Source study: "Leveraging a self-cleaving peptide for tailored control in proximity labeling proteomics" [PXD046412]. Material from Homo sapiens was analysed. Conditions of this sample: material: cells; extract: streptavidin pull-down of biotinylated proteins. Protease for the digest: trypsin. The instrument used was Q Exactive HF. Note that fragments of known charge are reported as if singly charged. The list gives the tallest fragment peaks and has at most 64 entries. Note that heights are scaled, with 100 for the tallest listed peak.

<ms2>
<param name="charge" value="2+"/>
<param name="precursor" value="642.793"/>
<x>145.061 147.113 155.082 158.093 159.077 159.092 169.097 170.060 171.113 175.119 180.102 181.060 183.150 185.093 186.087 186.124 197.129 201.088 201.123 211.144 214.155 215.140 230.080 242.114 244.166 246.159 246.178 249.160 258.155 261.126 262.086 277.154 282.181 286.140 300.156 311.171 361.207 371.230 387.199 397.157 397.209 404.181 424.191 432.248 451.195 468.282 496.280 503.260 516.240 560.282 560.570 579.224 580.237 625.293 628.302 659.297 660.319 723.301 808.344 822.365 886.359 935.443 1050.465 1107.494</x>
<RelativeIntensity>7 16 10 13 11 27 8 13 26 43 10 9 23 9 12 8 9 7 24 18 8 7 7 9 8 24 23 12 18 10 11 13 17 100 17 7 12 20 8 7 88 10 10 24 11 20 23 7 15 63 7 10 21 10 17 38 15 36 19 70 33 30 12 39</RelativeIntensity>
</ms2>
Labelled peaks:
m/z 175.119: y1
m/z 451.195: y3
m/z 580.237: y4
m/z 723.301: y5
m/z 886.359: y6
m/z 171.113: b2
m/z 286.140: b3
m/z 158.093: y1-NH3
m/z 258.155: y2-CH4SO
m/z 387.199: y3-CH4SO
m/z 516.240: y4-CH4SO
m/z 659.297: y5-CH4SO
m/z 822.365: y6-CH4SO
m/z 935.443: y7-CH4SO
m/z 1107.494: y9-CH4SO
Call: LGDLYE[+14.0157]EEM[+15.9949]R
Est. probability: 0.85
Not ruled out: none of these (prob. 0.15)
Monoisotopic mass: 1283.5704 Da
Explained intensity: 39%
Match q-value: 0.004
Taxon: Homo sapiens
Residues whose order the peaks leave open: L1-G2, E8-M9